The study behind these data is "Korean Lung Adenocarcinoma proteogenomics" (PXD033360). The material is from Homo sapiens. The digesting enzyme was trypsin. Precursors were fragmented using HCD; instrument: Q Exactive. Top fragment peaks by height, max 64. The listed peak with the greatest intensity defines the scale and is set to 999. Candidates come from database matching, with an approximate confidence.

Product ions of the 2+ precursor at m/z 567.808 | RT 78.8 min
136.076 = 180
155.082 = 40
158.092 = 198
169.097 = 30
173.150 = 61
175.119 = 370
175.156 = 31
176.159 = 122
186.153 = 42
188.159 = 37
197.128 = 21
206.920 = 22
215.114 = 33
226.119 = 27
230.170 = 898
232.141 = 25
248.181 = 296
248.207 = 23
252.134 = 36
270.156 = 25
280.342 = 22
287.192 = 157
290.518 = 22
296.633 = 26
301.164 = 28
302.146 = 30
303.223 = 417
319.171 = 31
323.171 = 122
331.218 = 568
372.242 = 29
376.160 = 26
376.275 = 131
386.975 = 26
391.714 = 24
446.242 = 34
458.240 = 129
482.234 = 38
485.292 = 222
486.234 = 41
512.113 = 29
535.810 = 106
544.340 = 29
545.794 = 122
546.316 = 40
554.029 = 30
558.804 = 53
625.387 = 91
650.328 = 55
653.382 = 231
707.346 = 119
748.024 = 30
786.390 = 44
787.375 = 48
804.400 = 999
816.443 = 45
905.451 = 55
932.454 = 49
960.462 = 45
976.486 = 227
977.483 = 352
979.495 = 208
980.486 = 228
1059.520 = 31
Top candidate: (+229.16)-TPGPAYSGR [confident, 99%]
PTMs: a TMT 6/10/11-plex tag on the N-terminus
Chemical formula: C47[13C]4H80N13[15N]O15
Share of listed intensity explained: 64%
Bond coverage: 7 of 8
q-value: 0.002
Residues whose order the peaks leave open: P4-A5
Interpreted peaks:
- y8, 804.400
- tag ion, 230.170
- b1, 331.218
- a1, 303.223
- y1, 175.119
- b5, 653.382
- b3, 485.292
- y1-NH3, 158.092
- imm Y, 136.076
- int(PGPA), 323.171
- y7, 707.346
- a5, 625.387
- y6, 650.328
- prec-H2O^2+, 558.804
- y8-NH3, 787.375
- b6, 816.443
- y8-H2O, 786.390
- int(PGPAY), 486.234
- int(PG), 155.082
- y4, 482.234
- int(PGP), 252.134
- y2-NH3, 215.114
- y3, 319.171
- y3-NH3, 302.146
- int(PA), 169.097
- y3-H2O, 301.164
- int(GPA), 226.119
- y2, 232.141